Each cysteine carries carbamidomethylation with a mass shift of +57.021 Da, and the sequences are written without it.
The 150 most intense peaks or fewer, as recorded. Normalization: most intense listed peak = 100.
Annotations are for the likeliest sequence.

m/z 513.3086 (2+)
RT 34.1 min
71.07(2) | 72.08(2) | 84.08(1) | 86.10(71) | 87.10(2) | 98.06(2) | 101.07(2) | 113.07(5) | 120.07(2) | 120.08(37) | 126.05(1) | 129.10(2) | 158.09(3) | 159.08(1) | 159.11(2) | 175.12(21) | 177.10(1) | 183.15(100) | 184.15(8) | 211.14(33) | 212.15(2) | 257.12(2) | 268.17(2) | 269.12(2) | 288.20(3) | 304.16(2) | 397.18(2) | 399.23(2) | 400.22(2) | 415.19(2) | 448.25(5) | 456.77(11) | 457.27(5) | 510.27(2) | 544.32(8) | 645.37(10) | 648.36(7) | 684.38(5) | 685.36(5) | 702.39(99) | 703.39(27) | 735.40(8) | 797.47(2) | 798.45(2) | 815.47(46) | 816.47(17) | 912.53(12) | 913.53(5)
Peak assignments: 86.10 L/I immonium | 87.10 L/I immonium isotope | 101.07 Q immonium | 158.09 y(1)-NH3 | 159.08 int GT | 175.12 y(1) | 183.15 a(2) | 184.15 a(2) isotope | 211.14 b(2) | 212.15 b(2) isotope | 257.12 int QQ | 268.17 int PIG | 288.20 y(2) | 399.23 y(3)-NH3 | 400.22 int IGTQ | 415.19 int GTQQ | 448.25 y(8)-NH3²⁺ | 456.77 y(8)²⁺ | 457.27 y(8)²⁺ isotope | 544.32 y(4) | 645.37 y(5) | 684.38 y(6)-H2O | 685.36 y(6)-NH3 | 702.39 y(6) | 703.39 y(6) isotope | 798.45 y(7)-NH3 | 815.47 y(7) | 816.47 y(7) isotope | 912.53 y(8) | 913.53 y(8) isotope
Ranked matches:
1) LPIGTQQIR | 99%
Calculated mass: 1024.6029 Da
Backbone bonds with an ion: 7 of 8
Neutral mass: 1024.603 Da
Residues whose order the peaks leave open: none

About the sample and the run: Organism(s): Homo sapiens. Conditions of this sample: material: skin, inner arm (sun-protected). Protein cleavage by trypsin. Note that the instrument was LTQ Orbitrap Velos.